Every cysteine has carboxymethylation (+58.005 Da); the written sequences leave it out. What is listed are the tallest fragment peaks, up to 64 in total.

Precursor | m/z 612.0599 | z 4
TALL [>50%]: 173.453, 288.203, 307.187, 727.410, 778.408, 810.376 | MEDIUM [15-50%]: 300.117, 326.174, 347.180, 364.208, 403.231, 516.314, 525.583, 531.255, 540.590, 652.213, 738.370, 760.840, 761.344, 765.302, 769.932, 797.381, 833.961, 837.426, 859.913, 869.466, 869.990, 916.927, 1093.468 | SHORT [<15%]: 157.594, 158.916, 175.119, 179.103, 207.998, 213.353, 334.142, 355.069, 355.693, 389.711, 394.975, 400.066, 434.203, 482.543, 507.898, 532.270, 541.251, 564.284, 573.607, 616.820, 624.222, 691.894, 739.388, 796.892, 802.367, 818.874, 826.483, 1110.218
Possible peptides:
#1 CSEHHISIQKPSDVVNPLDLR, confident, 99%
Theoretical neutral mass: 2444.2118 Da; Precursor error: -0.5 ppm; Share of listed intensity explained: 53%; Cleavages seen: 11 of 20; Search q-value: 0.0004; Source protein: Integrin alpha-2 (Itga2, Q62469); Observed mass: 2444.210 Da; Order not shown by the fragments: C1-H5, S7-Q9, K10-D13
Fragment matches: 175.119 y1, 288.203 y2, 300.117 int PSD, 307.187 y5(2+), 355.693 y6-NH3(2+), 364.208 y6(2+), 403.231 y3, 516.314 y4, 540.590 b14(3+), 573.607 b15(3+), 624.222 a5, 652.213 b5, 727.410 y6, 760.840 b13(2+), 761.344 b13(2+) iso1, 765.302 b6, 810.376 b14(2+), 826.483 y7, 859.913 b15(2+), 916.927 b16(2+), 1093.468 b9

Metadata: The material is from Mus musculus. Protease: trypsin. The instrument in this experiment was Orbitrap Fusion.